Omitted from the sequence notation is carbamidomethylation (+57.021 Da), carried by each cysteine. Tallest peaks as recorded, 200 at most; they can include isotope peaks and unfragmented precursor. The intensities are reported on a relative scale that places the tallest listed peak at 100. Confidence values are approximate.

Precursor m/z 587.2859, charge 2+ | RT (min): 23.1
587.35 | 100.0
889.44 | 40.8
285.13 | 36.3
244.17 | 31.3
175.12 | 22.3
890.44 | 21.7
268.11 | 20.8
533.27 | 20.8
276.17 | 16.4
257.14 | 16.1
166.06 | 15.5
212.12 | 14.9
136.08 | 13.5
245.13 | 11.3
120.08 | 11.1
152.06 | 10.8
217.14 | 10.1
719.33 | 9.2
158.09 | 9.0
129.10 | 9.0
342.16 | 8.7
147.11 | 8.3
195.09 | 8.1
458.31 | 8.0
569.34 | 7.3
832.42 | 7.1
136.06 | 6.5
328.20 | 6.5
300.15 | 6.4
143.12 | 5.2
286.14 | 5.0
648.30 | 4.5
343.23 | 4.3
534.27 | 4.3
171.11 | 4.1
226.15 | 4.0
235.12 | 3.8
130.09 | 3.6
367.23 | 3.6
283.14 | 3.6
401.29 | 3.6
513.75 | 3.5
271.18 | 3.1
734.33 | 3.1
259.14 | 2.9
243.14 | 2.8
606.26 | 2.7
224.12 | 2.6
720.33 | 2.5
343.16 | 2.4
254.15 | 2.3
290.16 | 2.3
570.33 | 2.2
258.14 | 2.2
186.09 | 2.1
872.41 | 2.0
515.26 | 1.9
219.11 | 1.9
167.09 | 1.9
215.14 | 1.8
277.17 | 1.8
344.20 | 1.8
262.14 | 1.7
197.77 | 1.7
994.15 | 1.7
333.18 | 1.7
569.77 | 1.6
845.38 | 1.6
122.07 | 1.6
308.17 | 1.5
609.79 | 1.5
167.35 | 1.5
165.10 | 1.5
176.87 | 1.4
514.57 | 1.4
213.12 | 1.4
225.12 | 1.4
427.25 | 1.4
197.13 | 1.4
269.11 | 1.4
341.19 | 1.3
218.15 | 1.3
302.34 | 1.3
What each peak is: {"175.12": "y1 +R", "276.17": "y2 +T", "533.27": "y4 +QE", "648.30": "y5 +D", "719.33": "y6 +A", "832.42": "y7 +L", "889.44": "y8 +G", "513.75": "y9++ +H", "285.13": "b2 +FH", "342.16": "b3 +G", "158.09": "y1-NH3", "259.14": "y2-NH3", "515.26": "y4-H2O", "872.41": "y8-NH3", "257.14": "a2", "143.12": "int(GL-CO)", "167.09": "int(HG-CO)", "171.11": "int(GL)", "195.09": "int(HG)", "300.15": "int(LAD)", "120.08": "imm(F)", "258.14": "a2 iso1", "286.14": "b2 iso1", "343.16": "b3 iso1", "534.27": "y4 iso1", "720.33": "y6 iso1", "890.44": "y8 iso1"}
Possible peptides:
1. FHGLADQETR (confident, 99%)
PTMs: none
Calculated mass: 1172.5574 Da
Mass error: -0.2 ppm
Bonds covered: 8 of 9
From protein: Lysine--tRNA ligase (lysS, B4F0M6)
Protein positions: 156-165
Organism: Proteus mirabilis
Neutral mass: 1172.557 Da

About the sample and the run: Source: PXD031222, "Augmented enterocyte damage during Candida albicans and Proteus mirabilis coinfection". Organisms in this study: Candida albicans and Proteus mirabilis HI4320. Protein digestion was performed with trypsin. Analysis was carried out on Q Exactive HF.